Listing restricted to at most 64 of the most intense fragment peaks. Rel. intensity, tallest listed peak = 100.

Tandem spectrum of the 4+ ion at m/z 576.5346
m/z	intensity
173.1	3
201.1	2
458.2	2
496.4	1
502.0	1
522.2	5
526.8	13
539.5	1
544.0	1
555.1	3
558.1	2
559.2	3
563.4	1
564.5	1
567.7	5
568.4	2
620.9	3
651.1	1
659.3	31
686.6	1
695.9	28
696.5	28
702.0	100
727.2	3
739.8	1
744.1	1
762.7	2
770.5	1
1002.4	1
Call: SLQDEDEDAFKKQFSQFIK
Conf.: 90%
Other possibilities: none
Matched intensity: 56%
Cleavages seen: 3 of 18
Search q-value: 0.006
Stretches of unproven order: S1-L2, E5-K19
What each peak is:
ion	m/z
a2	173.1
b2	201.1
y15+++	620.9
y16+++	659.3
y17+++	702.0

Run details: The material is from Magallana gigas. Conditions of this sample: material: gill mitochondria; extract: phosphoprotein-enriched mitochondrial proteins. Protease: trypsin. Fragmentation was done with CID. The fragment scans are low resolution (about ±0.5 m/z).